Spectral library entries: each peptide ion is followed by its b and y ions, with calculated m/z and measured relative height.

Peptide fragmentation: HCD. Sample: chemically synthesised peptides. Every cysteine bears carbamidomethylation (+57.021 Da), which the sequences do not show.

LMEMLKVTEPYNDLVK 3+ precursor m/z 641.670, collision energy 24
mz:147.11 int:3 [y1]; mz:245.13 int:20 [b2]; mz:246.18 int:1 [y2]; mz:374.17 int:7 [b3]; mz:424.73 int:32 [y7²⁺]; mz:505.21 int:3 [b4]; mz:538.28 int:2 [b9²⁺]; mz:588.34 int:2 [y5]
mz:618.30 int:3 [b5]; mz:653.36 int:7 [y11²⁺]; mz:709.90 int:8 [y12²⁺]; mz:751.40 int:3 [y6]; mz:775.42 int:15 [y13²⁺]; mz:839.94 int:100 [y14²⁺]; mz:845.46 int:3 [b7]; mz:848.45 int:33 [y7]
mz:905.46 int:29 [y15²⁺]; mz:946.51 int:3 [b8]; mz:977.49 int:5 [y8]; mz:1075.55 int:7 [b9]; mz:1078.54 int:6 [y9]; mz:1177.61 int:4 [y10]

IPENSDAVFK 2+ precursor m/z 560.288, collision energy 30
mz:147.11 int:6 [y1]; mz:211.14 int:3 [b2]; mz:294.18 int:10 [y2]; mz:393.25 int:2 [y3]; mz:464.29 int:4 [y4]; mz:503.75 int:100 [y9²⁺]; mz:666.35 int:3 [y6]; mz:727.33 int:2 [b7]
mz:780.39 int:16 [y7]; mz:826.39 int:1 [b8]; mz:909.43 int:17 [y8]; mz:1006.48 int:14 [y9]

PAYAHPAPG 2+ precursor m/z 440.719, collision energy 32
mz:169.10 int:17 [b2]; mz:173.09 int:100 [y2]; mz:244.13 int:4 [y3]; mz:270.63 int:11 [b5²⁺]; mz:319.16 int:7 [b6²⁺]; mz:332.16 int:10 [b3]; mz:341.18 int:10 [y4]; mz:354.68 int:6 [b7²⁺]
mz:403.20 int:12 [b4]; mz:478.24 int:2 [y5]; mz:540.26 int:54 [b5]; mz:637.31 int:8 [b6]; mz:708.35 int:8 [b7]; mz:712.34 int:4 [y7]; mz:783.38 int:7 [y8]

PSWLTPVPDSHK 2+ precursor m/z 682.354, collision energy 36
mz:147.11 int:7 [y1]; mz:185.09 int:22 [b2]; mz:284.17 int:12 [y2]; mz:371.17 int:24 [b3]; mz:371.20 int:14 [y3]; mz:484.26 int:7 [b4]; mz:486.23 int:4 [y4]; mz:583.28 int:100 [y5]
mz:585.30 int:3 [b5]; mz:682.36 int:15 [b6]; mz:779.40 int:50 [y7]; mz:880.45 int:31 [y8]; mz:993.54 int:10 [y9]; mz:1179.62 int:4 [y10]; mz:1266.65 int:4 [y11]

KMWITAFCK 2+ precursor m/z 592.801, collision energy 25
mz:147.11 int:10 [y1]; mz:260.14 int:21 [b2]; mz:307.14 int:19 [y2]; mz:439.73 int:1 [b7²⁺]; mz:446.22 int:12 [b3]; mz:454.21 int:12 [y3]; mz:463.23 int:3 [y7²⁺]; mz:525.25 int:14 [y4]
mz:528.75 int:3 [y8²⁺]; mz:559.31 int:12 [b4]; mz:626.30 int:43 [y5]; mz:660.35 int:5 [b5]; mz:731.39 int:6 [b6]; mz:739.38 int:33 [y6]; mz:878.46 int:11 [b7]; mz:925.46 int:100 [y7]
mz:1038.49 int:9 [b8]; mz:1056.50 int:76 [y8]

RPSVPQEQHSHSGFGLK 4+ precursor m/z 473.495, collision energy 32
mz:147.11 int:22 [y1]; mz:159.11 int:4 [y3²⁺]; mz:254.16 int:19 [b2]; mz:260.20 int:4 [y2]; mz:269.16 int:3 [b5²⁺]; mz:317.22 int:7 [y3]; mz:333.19 int:1 [b6²⁺]; mz:341.19 int:61 [b3]
mz:373.20 int:4 [y7²⁺]; mz:416.72 int:4 [y8²⁺]; mz:428.55 int:1 [b11³⁺]; mz:440.26 int:100 [b4]; mz:457.56 int:2 [b12³⁺]; mz:464.29 int:2 [y4]; mz:476.56 int:2 [b13³⁺]; mz:484.57 int:39 [y13³⁺]
mz:485.25 int:20 [y9²⁺]; mz:521.31 int:9 [y5]; mz:544.59 int:3 [b15³⁺]; mz:549.28 int:4 [y10²⁺]; mz:573.79 int:1 [b10²⁺]; mz:608.34 int:16 [y6]; mz:613.80 int:19 [y11²⁺]; mz:642.32 int:2 [b11²⁺]
mz:665.37 int:8 [b6]; mz:677.83 int:10 [y12²⁺]; mz:726.35 int:33 [y13²⁺]; mz:745.40 int:9 [y7]; mz:794.42 int:4 [b7]; mz:816.39 int:5 [b15²⁺]; mz:832.43 int:12 [y8]; mz:922.47 int:2 [b8]
mz:969.49 int:6 [y9]; mz:1097.55 int:1 [y10]; mz:1226.59 int:2 [y11]

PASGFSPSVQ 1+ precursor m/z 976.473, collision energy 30
mz:147.08 int:15 [y1]; mz:169.10 int:7 [b2]; mz:246.14 int:22 [y2]; mz:256.13 int:11 [b3]; mz:313.15 int:13 [b4]; mz:430.23 int:100 [y4]; mz:460.22 int:17 [b5]; mz:517.26 int:29 [y5]
mz:547.25 int:49 [b6]; mz:644.30 int:17 [b7]; mz:731.34 int:16 [b8]; mz:830.40 int:7 [b9]

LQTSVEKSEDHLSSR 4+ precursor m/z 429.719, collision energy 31
mz:175.12 int:14 [y1]; mz:242.15 int:26 [b2]; mz:262.15 int:9 [y2]; mz:300.17 int:28 [y5²⁺]; mz:349.18 int:100 [y3]; mz:357.68 int:26 [y6²⁺]; mz:422.20 int:5 [y7²⁺]; mz:429.55 int:29 [y11³⁺]
mz:430.23 int:19 [b4]; mz:458.56 int:29 [y12³⁺]; mz:462.27 int:78 [y4]; mz:465.72 int:43 [y8²⁺]; mz:492.24 int:69 [y13³⁺]; mz:501.76 int:3 [b9²⁺]; mz:514.59 int:5 [b14³⁺]; mz:529.76 int:69 [y9²⁺]
mz:594.29 int:57 [y10²⁺]; mz:599.33 int:38 [y5]; mz:643.82 int:38 [y11²⁺]; mz:687.34 int:40 [y12²⁺]; mz:714.35 int:14 [y6]; mz:737.86 int:10 [y13²⁺]; mz:843.40 int:12 [y7]; mz:930.43 int:31 [y8]
mz:1058.52 int:5 [y9]

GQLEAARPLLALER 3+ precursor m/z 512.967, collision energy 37
mz:175.12 int:39 [y1]; mz:186.09 int:74 [b2]; mz:304.16 int:4 [y2]; mz:406.26 int:5 [y7²⁺]; mz:417.25 int:5 [y3]; mz:484.31 int:6 [y8²⁺]; mz:488.28 int:16 [y4]; mz:519.82 int:17 [y9²⁺]
mz:555.34 int:81 [y10²⁺]; mz:601.37 int:9 [y5]; mz:619.86 int:93 [y11²⁺]; mz:676.41 int:100 [y12²⁺]; mz:714.45 int:3 [y6]; mz:811.50 int:36 [y7]

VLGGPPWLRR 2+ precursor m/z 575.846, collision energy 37
mz:175.12 int:100 [y1]; mz:213.16 int:40 [b2]; mz:270.18 int:5 [b3]; mz:327.20 int:7 [b4]; mz:364.22 int:7 [y5²⁺]; mz:412.75 int:41 [y6²⁺]; mz:441.26 int:16 [y7²⁺]; mz:469.77 int:47 [y8²⁺]
mz:526.31 int:81 [y9²⁺]; mz:707.39 int:5 [b7]; mz:727.44 int:22 [y5]; mz:824.49 int:5 [y6]; mz:881.51 int:5 [y7]; mz:938.53 int:45 [y8]; mz:976.57 int:20 [b9]; mz:1051.62 int:6 [y9]

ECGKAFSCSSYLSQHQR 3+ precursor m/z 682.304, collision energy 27
mz:175.12 int:28 [y1]; mz:290.08 int:10 [b2]; mz:303.18 int:19 [y2]; mz:328.17 int:10 [y5²⁺]; mz:384.71 int:19 [y6²⁺]; mz:440.24 int:28 [y3]; mz:466.24 int:28 [y7²⁺]; mz:509.76 int:10 [y8²⁺]
mz:553.27 int:10 [y9²⁺]; mz:557.72 int:15 [b10²⁺]; mz:568.30 int:27 [y4]; mz:633.29 int:13 [y10²⁺]; mz:655.33 int:100 [y5]; mz:676.80 int:11 [y11²⁺]; mz:750.34 int:17 [y12²⁺]; mz:768.41 int:61 [y6]
mz:785.86 int:29 [y13²⁺]; mz:878.42 int:35 [y15²⁺]; mz:931.47 int:21 [y7]; mz:935.90 int:10 [b16²⁺]; mz:1018.51 int:16 [y8]; mz:1105.54 int:17 [y9]

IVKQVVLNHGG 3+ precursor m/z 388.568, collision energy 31
mz:133.06 int:2 [y2]; mz:213.16 int:23 [b2]; mz:235.16 int:2 [b4²⁺]; mz:249.13 int:13 [y5²⁺]; mz:270.12 int:100 [y3]; mz:284.69 int:2 [b5²⁺]; mz:298.66 int:2 [y6²⁺]; mz:341.25 int:7 [b3]
mz:384.16 int:43 [y4]; mz:469.31 int:32 [b4]; mz:497.25 int:69 [y5]; mz:568.38 int:24 [b5]; mz:596.32 int:26 [y6]; mz:667.45 int:2 [b6]; mz:695.38 int:14 [y7]; mz:823.44 int:10 [y8]

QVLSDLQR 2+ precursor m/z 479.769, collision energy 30
mz:175.12 int:22 [y1]; mz:228.13 int:13 [b2]; mz:303.18 int:8 [y2]; mz:341.22 int:1 [b3]; mz:366.21 int:5 [y6²⁺]; mz:416.26 int:34 [y3]; mz:531.29 int:28 [y4]; mz:618.32 int:92 [y5]
mz:731.40 int:100 [y6]; mz:830.47 int:7 [y7]

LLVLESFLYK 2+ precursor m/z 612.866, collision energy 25
mz:147.11 int:3 [y1]; mz:227.18 int:100 [b2]; mz:310.18 int:6 [y2]; mz:326.24 int:33 [b3]; mz:423.26 int:3 [y3]; mz:439.33 int:4 [b4]; mz:450.25 int:1 [y7²⁺]; mz:499.78 int:12 [y8²⁺]
mz:556.32 int:3 [y9²⁺]; mz:568.37 int:2 [b5]; mz:570.33 int:3 [y4]; mz:657.36 int:14 [y5]; mz:786.40 int:37 [y6]; mz:899.49 int:63 [y7]; mz:998.56 int:88 [y8]; mz:1111.64 int:7 [y9]